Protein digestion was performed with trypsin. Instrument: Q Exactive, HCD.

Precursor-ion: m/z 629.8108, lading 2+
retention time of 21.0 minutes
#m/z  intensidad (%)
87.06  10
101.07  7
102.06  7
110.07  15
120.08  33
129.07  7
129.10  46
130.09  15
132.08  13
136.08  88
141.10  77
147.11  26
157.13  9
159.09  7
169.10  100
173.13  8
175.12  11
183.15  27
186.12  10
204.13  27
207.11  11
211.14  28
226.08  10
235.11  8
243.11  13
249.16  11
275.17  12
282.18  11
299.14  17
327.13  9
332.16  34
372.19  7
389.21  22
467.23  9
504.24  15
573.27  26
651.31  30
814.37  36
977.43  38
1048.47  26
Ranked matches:
1. IPAYYFDNAGK (0.99)
Modified residues: none | Chemical formula: C60H83N13O17 | Mass error: +3.2 ppm
Annotated peaks: imm(N) 87.06 | int(AG-CO) 101.07 | imm(F) 120.08 | int(AG) 129.07 | y1-H2O+ 129.10 | y1-NH3+ 130.09 | imm(Y) 136.08 | int(PA-CO) 141.10 | y1+ 147.11 | int(PA) 169.10 | a2+ 183.15 | y2-H2O+ 186.12 | y2+ 204.13 | int(AY-CO) 207.11 | b2+ 211.14 | int(AY) 235.11 | int(NAG) 243.11 | y3+ 275.17 | b3+ 282.18 | int(YY-CO) 299.14 | int(YY) 327.13 | int(PAY) 332.16 | y4-NH3+ 372.19 | y4+ 389.21 | y5+ 504.24 | y10++ 573.27 | y6+ 651.31 | y7+ 814.37 | y8+ 977.43 | y9+ 1048.47